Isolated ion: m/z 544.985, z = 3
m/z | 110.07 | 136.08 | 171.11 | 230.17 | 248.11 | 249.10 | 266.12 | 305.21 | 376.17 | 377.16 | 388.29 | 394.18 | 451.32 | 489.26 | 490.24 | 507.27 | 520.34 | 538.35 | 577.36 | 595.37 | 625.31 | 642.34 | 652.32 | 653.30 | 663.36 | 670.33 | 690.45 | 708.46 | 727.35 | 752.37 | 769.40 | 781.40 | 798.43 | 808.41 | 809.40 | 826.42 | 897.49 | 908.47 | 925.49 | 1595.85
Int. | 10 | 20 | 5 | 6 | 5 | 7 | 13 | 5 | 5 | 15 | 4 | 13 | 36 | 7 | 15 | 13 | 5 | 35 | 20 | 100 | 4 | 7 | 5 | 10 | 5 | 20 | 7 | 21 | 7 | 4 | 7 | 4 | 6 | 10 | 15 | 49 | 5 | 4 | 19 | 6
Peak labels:
451.32,y1 +K(+304.21)
538.35,y2 +S
595.37,y3 +G
708.46,y4 +L
266.12,b2 +QH
394.18,b3 +Q
507.27,b4 +L
670.33,b5 +Y
769.40,b6 +V
826.42,b7 +G
925.49,b8 +V
520.34,y2-18
577.36,y3-18
690.45,y4-18
248.11,b2-18
249.10,b2-17
376.17,b3-18
377.16,b3-17
489.26,b4-18
490.24,b4-17
652.32,b5-18
653.30,b5-17
752.37,b6-17
808.41,b7-18
809.40,b7-17
642.34,a5
798.43,a7
897.49,a8
171.11,int LG
110.07,immonium H
136.08,immonium Y
305.21,whole tag
Top candidate: QHQLYVGVLGSK(+304.21)
Probability: 0.99
Mods: a TMTpro tag on K12 | Molecular formula: C68[13C]7H122N18[15N]2O20 | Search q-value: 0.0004 | Source protein: N(G),N(G)-dimethylarginine dimethylaminohydrolase 1 (Ddah1, O08557) | Residues: 46-57 | Species: Rattus norvegicus | Precursor neutral mass: 1631.933 Da

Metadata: The sample is from Rattus norvegicus. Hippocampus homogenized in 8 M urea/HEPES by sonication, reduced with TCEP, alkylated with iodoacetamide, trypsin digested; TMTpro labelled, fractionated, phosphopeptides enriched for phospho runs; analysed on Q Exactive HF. The sample: material: hippocampus; time: young adult (8 weeks old at start); tmt mix: ethanol gavage and water gavage rats; fraction: 6. enzyme=trypsin. Recorded on Q Exactive HF.